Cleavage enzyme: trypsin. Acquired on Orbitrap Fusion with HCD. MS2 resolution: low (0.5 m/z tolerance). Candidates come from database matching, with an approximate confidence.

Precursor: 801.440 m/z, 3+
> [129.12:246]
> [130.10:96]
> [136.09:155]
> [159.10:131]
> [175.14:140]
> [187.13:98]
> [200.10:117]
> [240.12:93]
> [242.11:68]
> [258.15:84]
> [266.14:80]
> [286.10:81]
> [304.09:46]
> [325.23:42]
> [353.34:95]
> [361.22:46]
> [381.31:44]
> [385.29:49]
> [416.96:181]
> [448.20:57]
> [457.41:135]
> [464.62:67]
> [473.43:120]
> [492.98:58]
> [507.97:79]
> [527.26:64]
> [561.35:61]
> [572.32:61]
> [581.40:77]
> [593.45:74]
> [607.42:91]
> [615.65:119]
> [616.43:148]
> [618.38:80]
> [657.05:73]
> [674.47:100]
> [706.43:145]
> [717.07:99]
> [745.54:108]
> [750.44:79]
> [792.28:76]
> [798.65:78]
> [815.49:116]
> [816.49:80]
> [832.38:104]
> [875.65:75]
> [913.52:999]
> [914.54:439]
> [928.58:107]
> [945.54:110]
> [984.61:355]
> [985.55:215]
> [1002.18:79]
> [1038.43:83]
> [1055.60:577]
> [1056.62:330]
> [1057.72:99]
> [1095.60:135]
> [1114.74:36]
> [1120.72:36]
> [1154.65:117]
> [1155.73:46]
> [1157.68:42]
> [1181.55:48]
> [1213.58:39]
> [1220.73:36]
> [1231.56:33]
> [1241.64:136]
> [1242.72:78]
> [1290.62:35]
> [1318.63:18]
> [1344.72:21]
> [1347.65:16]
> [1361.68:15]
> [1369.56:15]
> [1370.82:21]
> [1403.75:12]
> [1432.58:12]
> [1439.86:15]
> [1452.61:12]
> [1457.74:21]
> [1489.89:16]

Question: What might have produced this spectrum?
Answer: QAKPPAPAAISESVAAPAALLSADR - 0.99

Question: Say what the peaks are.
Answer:
175.14 → y1+
361.22 → y3+
448.20 → y4+
561.35 → y5+
913.52 → y9+
457.41 → y9++
984.61 → y10+
492.98 → y10++
1055.60 → y11+
1154.65 → y12+
1241.64 → y13+
1370.82 → y14+
1457.74 → y15+
200.10 → b2+
593.45 → b6+
381.31 → b8++
832.38 → b9+
416.96 → b9++
945.54 → b10+
473.43 → b10++
581.40 → b12++
1347.65 → b14+
1489.89 → b16+
1114.74 → b24++
815.49 → b9-NH3+
928.58 → b10-NH3+
572.32 → b12-H2O++
674.47 → y6+ or b14++
745.54 → b16++ or y7+
1038.43 → y22++ or y11-NH3+
914.54 → y9+ iso1
985.55 → y10+ iso1
1056.62 → y11+ iso1
1155.73 → y12+ iso1
1242.72 → y13+ iso1

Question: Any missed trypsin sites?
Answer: No missed sites.